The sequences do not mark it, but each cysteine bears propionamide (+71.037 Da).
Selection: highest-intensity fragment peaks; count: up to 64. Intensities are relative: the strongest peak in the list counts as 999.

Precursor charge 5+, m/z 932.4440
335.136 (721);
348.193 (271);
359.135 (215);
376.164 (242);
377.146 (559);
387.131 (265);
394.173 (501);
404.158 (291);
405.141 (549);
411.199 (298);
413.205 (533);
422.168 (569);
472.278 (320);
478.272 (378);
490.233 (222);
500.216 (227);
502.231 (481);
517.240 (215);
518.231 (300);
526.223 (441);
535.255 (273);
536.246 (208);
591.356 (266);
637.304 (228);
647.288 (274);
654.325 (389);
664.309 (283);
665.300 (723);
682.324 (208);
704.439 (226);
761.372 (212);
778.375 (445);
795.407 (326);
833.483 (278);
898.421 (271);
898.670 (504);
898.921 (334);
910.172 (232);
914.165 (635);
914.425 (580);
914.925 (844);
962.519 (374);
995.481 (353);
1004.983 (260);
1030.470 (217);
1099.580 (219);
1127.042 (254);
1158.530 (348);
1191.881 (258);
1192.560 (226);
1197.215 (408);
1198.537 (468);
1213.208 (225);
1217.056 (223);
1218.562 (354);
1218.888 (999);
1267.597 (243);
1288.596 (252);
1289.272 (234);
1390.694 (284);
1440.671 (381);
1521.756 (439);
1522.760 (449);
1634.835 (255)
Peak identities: 478.272 y4; 591.356 y5 +L; 704.439 y6 +I; 833.483 y7 +E; 962.519 y8 +E; 1099.580 y9 +H; 1390.694 y12 +GFS; 1521.756 y13 +M; 761.372 y13²⁺; 1634.835 y14 +I; 995.481 y17²⁺ +AM(ox)H; 1218.562 y31³⁺; 1288.596 y33³⁺ +PI; 348.193 b3 +FLS; 682.324 b6 +NGY; 795.407 b7 +I; 502.231 b5-NH3; 664.309 b6-H2O; 665.300 b6-NH3; 778.375 b7-NH3; 654.325 a6; 335.136 NGY internal; 377.146 DNF internal; 411.199 PGQQ internal; 422.168 SNGY internal; 1218.888 y31³⁺+i; 1522.760 y13+i
Leading candidate: FLSNGYIPIPGQQDKDNFQETM(ox)EAM(ox)HIMGFSHEEILSMLK, 0.85
Modified residues: oxidation on M22 and oxidation on M25
Precursor error: +4.3 ppm
Matched intensity: 46%
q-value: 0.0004
From protein: Myosin-10 (MYH10, P35580)
Species: Homo sapiens
Observed mass: 4657.184 Da
Order not shown by the fragments: F1-S3, N4-Y6, P8-I9, P10-E23, A24-H26, G29-S31, S37-K40

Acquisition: The analysed material came from Homo sapiens. Sample details: material: primary hepatic stellate cells; treatment: vehicle (PBS); time: 2 h; extract: anti-His tag co-immunoprecipitation. Protease for the digest: trypsin. Recorded with HCD fragmentation (instrument: Orbitrap Fusion).